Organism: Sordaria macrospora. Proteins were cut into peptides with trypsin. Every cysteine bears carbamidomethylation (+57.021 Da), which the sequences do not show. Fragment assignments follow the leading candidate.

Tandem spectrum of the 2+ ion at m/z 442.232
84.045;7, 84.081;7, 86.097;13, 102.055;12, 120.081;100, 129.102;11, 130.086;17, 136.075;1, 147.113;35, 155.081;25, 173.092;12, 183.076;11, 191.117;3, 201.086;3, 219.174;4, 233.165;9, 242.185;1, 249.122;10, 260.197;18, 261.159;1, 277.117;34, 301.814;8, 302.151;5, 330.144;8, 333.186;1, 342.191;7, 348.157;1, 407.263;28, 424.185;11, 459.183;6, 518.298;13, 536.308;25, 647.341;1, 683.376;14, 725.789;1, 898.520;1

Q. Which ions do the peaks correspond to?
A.
120.081	imm. F
147.113	y1
277.117	int(FE)
407.263	y3
536.308	y4
260.197	y2
130.086	y1-NH3
683.376	y5
518.298	y4-H2O
86.097	imm. L/I
173.092	a2
102.055	a1
129.102	y1-H2O
424.185	int(FEF)
183.076	b2-H2O
249.122	int(FE-CO)
233.165	int(FI-CO)
330.144	b3-H2O
342.191	y5^2
84.045	imm. E-H2O
84.081	imm. K-NH3
459.183	b4-H2O
201.086	b2
333.186	y5-H2O^2
242.185	y2-H2O
261.159	int(FI)
348.157	b3

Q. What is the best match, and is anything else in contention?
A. EAFEFIK - 0.99

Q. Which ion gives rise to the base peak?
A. It is imm. F at m/z 120.081: the immonium ion of phenylalanine.

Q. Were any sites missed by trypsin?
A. The peptide contains none.